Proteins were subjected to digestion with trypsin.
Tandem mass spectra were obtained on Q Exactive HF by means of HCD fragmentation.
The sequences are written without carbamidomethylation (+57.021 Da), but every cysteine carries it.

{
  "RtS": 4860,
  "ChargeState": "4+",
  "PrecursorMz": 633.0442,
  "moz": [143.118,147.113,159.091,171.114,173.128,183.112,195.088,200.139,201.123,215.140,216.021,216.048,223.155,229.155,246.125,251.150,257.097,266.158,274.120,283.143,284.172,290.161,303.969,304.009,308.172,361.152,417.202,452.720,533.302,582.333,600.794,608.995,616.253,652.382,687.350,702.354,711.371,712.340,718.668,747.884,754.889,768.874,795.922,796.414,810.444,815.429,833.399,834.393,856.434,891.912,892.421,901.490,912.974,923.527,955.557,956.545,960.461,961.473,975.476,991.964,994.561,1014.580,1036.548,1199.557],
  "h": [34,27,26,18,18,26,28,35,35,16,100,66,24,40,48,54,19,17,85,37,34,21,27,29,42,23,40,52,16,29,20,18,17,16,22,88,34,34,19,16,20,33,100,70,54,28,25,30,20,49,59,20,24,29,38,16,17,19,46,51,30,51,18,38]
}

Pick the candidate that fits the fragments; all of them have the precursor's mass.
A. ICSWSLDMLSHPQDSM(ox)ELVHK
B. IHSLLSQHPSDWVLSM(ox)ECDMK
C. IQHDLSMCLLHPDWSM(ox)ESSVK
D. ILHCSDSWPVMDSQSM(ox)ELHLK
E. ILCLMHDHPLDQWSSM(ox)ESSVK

A
For the b and y ions, the match counts are 10 for A, 2 for B, 1 for C, 1 for D and 1 for E.

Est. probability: 99%
Peaks accounted for: 147.113 (y(1)), 284.172 (y(2)), 1199.557 (y(10)), 712.340 (y(12)^2+), 768.874 (y(13)^2+), 834.393 (y(14)^2+), 891.912 (y(15)^2+), 991.964 (y(17)^2+), 274.120 (b(2)), 361.152 (b(3)), 266.158 (y(2)-H2O), 616.253 (b(5)-H2O), 246.125 (a(2)), 159.091 (W immonium), 892.421 (y(15)^2+ 13C)
Looks chimeric with: HGLPPAEMAALVEHINAK [z=3] - 195.088 (b(2)), 308.172 (b(3)), 582.333 (y(5)), 702.354 (b(7)), 711.371 (y(6)), 810.444 (y(7)), 833.399 (b(8)), 923.527 (y(8)), 994.561 (y(9))